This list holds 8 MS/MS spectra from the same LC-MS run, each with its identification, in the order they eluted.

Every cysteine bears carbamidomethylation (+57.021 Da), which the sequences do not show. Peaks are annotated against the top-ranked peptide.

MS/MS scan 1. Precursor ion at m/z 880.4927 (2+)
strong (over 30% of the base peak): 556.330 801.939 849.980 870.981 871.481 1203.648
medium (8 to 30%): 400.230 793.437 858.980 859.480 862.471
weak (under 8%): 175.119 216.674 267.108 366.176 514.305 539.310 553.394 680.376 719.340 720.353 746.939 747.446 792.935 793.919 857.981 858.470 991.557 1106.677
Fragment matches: 175.119 y1 +R | 400.230 y4 +PAG | 556.330 y5 +R | 746.939 y14^2 | 267.108 b2 +HE | 366.176 b3 +V | 1203.648 b11 | 680.376 b12^2 +R | 792.935 b15^2 +PAG | 539.310 y5-NH3 | 870.981 prec-H2O^2 | 871.481 prec-NH3^2 | 747.446 y14^2 13C | 793.437 b15^2 13C
Proposed sequence: HEVVAVVTRPDRPAGR as its M+1 isotope (prob. 0.90)
From protein: Methionyl-tRNA formyltransferase (fmt, Q0RF89); Organism: Frankia alni

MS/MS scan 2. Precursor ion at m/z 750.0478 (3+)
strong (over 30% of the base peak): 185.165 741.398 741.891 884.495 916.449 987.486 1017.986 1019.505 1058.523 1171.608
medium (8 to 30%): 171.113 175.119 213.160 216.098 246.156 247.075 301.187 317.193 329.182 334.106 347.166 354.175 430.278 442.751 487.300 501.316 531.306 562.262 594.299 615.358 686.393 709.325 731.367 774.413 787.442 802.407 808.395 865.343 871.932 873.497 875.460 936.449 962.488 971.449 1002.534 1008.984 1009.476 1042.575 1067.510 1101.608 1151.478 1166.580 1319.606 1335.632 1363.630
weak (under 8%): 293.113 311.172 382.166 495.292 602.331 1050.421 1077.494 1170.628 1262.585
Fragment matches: 175.119 y1 +R | 246.156 y2 +A | 317.193 y3 +A | 430.278 y4 +I | 501.316 y5 +A | 615.358 y6 +N | 686.393 y7 +A | 787.442 y8 +T | 884.495 y9 +P | 442.751 y9^2 | 1170.628 y12 +QGT | 871.932 y16^2 | 936.449 y17^2 +E | 1017.986 y18^2 +Y | 1067.510 y19^2 +V | 213.160 b2 +IV | 1077.494 b8 | 1262.585 b10 +QG | 1363.630 b11 +T | 1008.984 y18-H2O^2 | 1009.476 y18-NH3^2 | 1058.523 y19-H2O^2 | 185.165 a2 | 1335.632 a11 | 293.113 internal YE
Proposed sequence: IVYEWRDDQGTPTANAIAAR as its M+1 isotope (prob. 0.99)
From protein: Leucine-binding protein domain-containing protein (FRAAL3800, Q0RJ69); Organism: Frankia alni

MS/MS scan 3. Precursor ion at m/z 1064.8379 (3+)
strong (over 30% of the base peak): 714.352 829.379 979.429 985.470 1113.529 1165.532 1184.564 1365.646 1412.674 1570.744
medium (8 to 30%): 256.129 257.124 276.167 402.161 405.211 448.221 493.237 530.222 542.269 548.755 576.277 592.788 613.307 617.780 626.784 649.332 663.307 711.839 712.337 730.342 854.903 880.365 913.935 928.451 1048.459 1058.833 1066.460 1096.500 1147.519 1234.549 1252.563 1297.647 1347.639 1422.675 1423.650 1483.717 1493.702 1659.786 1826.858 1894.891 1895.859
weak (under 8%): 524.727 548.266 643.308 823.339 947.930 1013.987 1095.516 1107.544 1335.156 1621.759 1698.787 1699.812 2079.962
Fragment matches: 276.167 y2 +TR | 405.211 y3 +E | 542.269 y4 +H | 613.307 y5 +A | 714.352 y6 +T | 829.379 y7 +D | 928.451 y8 +V | 985.470 y9 +G | 493.237 y9^2 | 1113.529 y10 +Q | 1184.564 y11 +A | 592.788 y11^2 | 1297.647 y12 +I | 649.332 y12^2 | 1412.674 y13 +D | 1483.717 y14 +A | 1570.744 y15 +S | 1698.787 y16 +Q | 1826.858 y18 +GA | 913.935 y18^2 | 1013.987 y20^2 +SI | 448.221 b4 | 576.277 b6 +GA | 663.307 b7 +S | 823.339 b8 +C | 880.365 b9 +G | 979.429 b10 +V | 1066.460 b11 +S | 1165.532 b12 +V | 1252.563 b13 +S | 626.784 b13^2 | 1365.646 b14 +I | 1422.675 b15 +G | 711.839 b15^2 | 1493.702 b16 +A | 1621.759 b17 +Q | 854.903 b18^2 +S | 947.930 b20^2 +AD | 1095.516 y10-H2O | 1096.500 y10-NH3 | 548.266 y10-H2O^2 | 548.755 y10-NH3^2 | 1048.459 b11-H2O | 524.727 b11-H2O^2 | 1147.519 b12-H2O | 1234.549 b13-H2O | 617.780 b13-H2O^2 | 1347.639 b14-H2O | 1058.833 prec-NH3^3 | 257.124 internal GAQ | 402.161 internal QSAD | 712.337 b15^2 13C
Proposed sequence: KGFDGASCGVSVSIGAQSADIAQGVDTAHETR as its M+1 isotope (prob. 0.99)
From protein: S-adenosylmethionine synthase (metK, Q0RF87); Organism: Frankia alni

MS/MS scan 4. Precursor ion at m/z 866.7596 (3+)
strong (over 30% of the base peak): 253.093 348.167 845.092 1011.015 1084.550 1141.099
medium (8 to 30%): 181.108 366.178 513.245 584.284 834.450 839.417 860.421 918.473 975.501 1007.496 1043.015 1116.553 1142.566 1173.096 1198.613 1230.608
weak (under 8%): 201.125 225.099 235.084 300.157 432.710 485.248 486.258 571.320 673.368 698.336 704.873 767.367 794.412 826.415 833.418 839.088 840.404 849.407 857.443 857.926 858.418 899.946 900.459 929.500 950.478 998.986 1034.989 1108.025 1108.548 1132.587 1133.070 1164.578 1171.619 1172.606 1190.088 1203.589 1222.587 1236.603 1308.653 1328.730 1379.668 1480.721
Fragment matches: 834.450 y7 | 704.873 y12^2 | 826.415 y14^2 +NE | 899.946 y15^2 +F | 950.478 y16^2 +T | 1007.496 y17^2 +N | 1043.015 y18^2 +A | 1116.553 y19^2 +F | 1173.096 y20^2 +L | 1230.608 y21^2 +D | 253.093 b2 +HD | 366.178 b3 +L | 513.245 b4 +F | 584.284 b5 +A | 698.336 b6 +N | 794.412 y14-CH4SO^2 | 918.473 y16-CH4SO^2 | 975.501 y17-CH4SO^2 | 998.986 y17-NH3^2 | 1011.015 y18-CH4SO^2 | 1084.550 y19-CH4SO^2 | 1108.025 y19-NH3^2 | 1141.099 y20-CH4SO^2 | 1164.578 y20-NH3^2 | 1198.613 y21-CH4SO^2 | 235.084 b2-H2O | 348.167 b3-H2O | 225.099 a2 | 485.248 a4 | 845.092 prec-CH4SO^3 | 860.421 prec-H2O^3 | 201.125 internal TV
Proposed sequence: HDLFANTFNETVAM(ox)RPGQYLTR as its M+1 isotope (prob. 0.90)
From protein: NADH dehydrogenase I chain L, membrane subunit (nuoL, Q0RRV7); Organism: Frankia alni

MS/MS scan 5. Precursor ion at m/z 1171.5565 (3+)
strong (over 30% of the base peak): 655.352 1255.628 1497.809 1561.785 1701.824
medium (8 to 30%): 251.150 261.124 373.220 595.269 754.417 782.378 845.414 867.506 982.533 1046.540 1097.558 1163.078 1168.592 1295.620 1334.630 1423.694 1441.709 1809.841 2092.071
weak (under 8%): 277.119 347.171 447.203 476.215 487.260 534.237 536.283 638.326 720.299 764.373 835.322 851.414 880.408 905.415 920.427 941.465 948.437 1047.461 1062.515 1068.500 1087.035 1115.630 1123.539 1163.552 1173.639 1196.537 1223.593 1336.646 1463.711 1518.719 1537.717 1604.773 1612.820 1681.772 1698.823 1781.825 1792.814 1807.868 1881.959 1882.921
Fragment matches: 373.220 y3 +PTR | 487.260 y4 +N | 655.352 y6 +PA | 754.417 y7 +V | 867.506 y8 +L | 982.533 y9 +D | 1097.558 y10 +D | 1168.592 y11 +A | 1255.628 y12 +S | 1441.709 y13 +W | 1604.773 y14 +Y | 1701.824 y15 +P | 851.414 y15^2 | 347.171 b3 +AQF | 476.215 b4 +E | 1068.500 b9 | 1196.537 b10 +Q | 1295.620 b11 +V | 1537.717 b13 +QN | 1681.772 b15 +SG | 1809.841 b16 +Q | 905.415 b16^2 | 638.326 y6-NH3 | 1792.814 b16-NH3 | 261.124 internal PY | 277.119 internal FE | 447.203 internal PYW | 534.237 internal PYWS | 720.299 internal PYWSAD
Proposed sequence: AQFEPNPFHQVQNSGQPYWSADDLVPANPTR as its M+2 isotope (prob. 0.98)
From protein: Chitin-binding protein (Partial match) (FRAAL0124, Q0RUD7); Organism: Frankia alni

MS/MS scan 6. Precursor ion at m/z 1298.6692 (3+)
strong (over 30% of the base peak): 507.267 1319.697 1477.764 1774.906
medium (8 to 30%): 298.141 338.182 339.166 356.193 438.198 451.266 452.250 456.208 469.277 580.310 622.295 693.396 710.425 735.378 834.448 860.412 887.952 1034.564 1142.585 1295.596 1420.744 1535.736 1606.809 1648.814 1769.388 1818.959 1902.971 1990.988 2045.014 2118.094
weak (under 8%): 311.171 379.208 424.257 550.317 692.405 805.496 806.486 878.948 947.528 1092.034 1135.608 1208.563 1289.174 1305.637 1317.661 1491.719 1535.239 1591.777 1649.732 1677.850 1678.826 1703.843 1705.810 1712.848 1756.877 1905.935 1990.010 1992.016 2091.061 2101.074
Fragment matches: 379.208 y3 +FGR | 507.267 y4 +Q | 622.295 y5 +D | 735.378 y6 +L | 834.448 y7 +V | 947.528 y8 +L | 1034.564 y9 +S | 1135.608 y10 +T | 1319.697 y12 +PS | 1420.744 y13 +T | 1477.764 y14 +G | 1606.809 y15 +E | 1677.850 y16 +A | 1774.906 y17 +P | 887.952 y17^2 | 2091.061 y21 | 1317.661 y27^2 | 1491.719 y30^2 +GYQ | 1535.239 y31^2 +S | 1591.777 y32^2 +L | 356.193 b3 +QQV | 469.277 b4 +I | 710.425 b6 +QL | 1902.971 b18 | 1990.010 b19 +S | 2118.094 b21 +GA | 1756.877 y17-H2O | 878.948 y17-H2O^2 | 1703.843 y34-NH3^2 | 338.182 b3-H2O | 339.166 b3-NH3 | 451.266 b4-H2O | 452.250 b4-NH3 | 580.310 b5-NH3 | 692.405 b6-H2O | 693.396 b6-NH3 | 805.496 b7-H2O | 806.486 b7-NH3 | 2101.074 b21-NH3 | 298.141 internal PAE | 456.208 internal PAEGT | 1535.736 y31^2 13C
Proposed sequence: QQVIQLLSGYQGKGETATSGAPAEGTPSTSLVLDQFGR as its M+2 isotope (prob. 0.95)
From protein: ATP-dependent protease, Hsp 100, part of multi-chaperone system with DnaK, DnaJ, and GrpE (clpB, Q0RB85); Organism: Frankia alni

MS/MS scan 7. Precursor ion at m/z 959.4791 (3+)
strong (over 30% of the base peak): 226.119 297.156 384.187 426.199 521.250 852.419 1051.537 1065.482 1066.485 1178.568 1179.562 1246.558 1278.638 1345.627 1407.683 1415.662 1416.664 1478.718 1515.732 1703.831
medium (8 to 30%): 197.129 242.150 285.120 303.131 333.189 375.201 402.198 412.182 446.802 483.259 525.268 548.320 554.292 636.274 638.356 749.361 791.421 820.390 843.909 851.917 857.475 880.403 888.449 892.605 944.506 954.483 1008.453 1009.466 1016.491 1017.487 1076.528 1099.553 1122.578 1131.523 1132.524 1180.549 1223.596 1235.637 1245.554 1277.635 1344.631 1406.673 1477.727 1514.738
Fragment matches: 548.320 y4 | 791.421 y6 +GW | 954.483 y7 +Y | 1051.537 y8 +P | 1122.578 y9 +A | 888.449 y16^2 | 1099.553 b11 | 820.390 b17^2 | 384.187 b8-NH3^2
Proposed sequence: IGGDDAVRPAFPAGADELAPYGWPIYR as its M+2 isotope (prob. 0.90)
From protein: Cyclomaltodextrinase (FRAAL2309, Q0RND1); Organism: Frankia alni

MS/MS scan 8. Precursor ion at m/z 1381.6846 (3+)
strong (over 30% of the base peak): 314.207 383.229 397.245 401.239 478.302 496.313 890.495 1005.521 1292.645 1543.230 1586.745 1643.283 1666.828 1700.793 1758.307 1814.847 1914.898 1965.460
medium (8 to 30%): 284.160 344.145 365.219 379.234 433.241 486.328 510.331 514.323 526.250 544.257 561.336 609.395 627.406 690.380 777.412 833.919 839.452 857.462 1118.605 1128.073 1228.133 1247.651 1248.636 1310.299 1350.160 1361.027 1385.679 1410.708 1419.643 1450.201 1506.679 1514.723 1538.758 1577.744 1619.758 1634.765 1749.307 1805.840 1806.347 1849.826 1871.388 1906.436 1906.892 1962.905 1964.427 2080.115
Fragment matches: 433.241 y4 | 561.336 y5 +K | 690.380 y6 +E | 777.412 y7 +S | 890.495 y8 +L | 1005.521 y9 +D | 1118.605 y10 +I | 1247.651 y11 +E | 1410.708 y12 +Y | 1538.758 y13 +Q | 1666.828 y15 +GA | 833.919 y15^2 | 1128.073 y20^2 | 1228.133 y22^2 +TV | 1292.645 y23^2 +E | 1350.160 y24^2 +D | 1385.679 y25^2 +A | 1450.201 y26^2 +E | 1514.723 y27^2 +E | 1543.230 y28^2 +G | 1586.745 y29^2 +S | 1643.283 y30^2 +L | 1700.793 y31^2 +D | 1758.307 y32^2 +D | 1814.847 y33^2 +I | 1871.388 y34^2 +L | 1914.898 y35^2 +S | 1964.427 y36^2 +V | 314.207 b3 +TIV | 401.239 b4 +S | 514.323 b5 +L | 627.406 b6 +I | 857.462 b8 +DD | 1577.744 y29-H2O^2 | 1634.765 y30-NH3^2 | 1749.307 y32-H2O^2 | 1805.840 y33-H2O^2 | 1806.347 y33-NH3^2 | 383.229 b4-H2O | 496.313 b5-H2O | 609.395 b6-H2O | 839.452 b8-H2O | 486.328 a5 | 344.145 internal IDD
Proposed sequence: TIVSLIDDLSGEEADETVRFGLDGAQYEIDLSEKNATK as its M+1 isotope (prob. 0.99)
From protein: Lysyl tRNA synthetase-like protein (FRAAL5690, Q0RDZ4); Organism: Frankia alni

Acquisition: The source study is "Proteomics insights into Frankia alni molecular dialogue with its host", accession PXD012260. Species sampled: Frankia alni ACN14a. Experimental condition: strain: ACN14a. Peptides were produced with trypsin as the protease. The mass spectrometer was Q Exactive.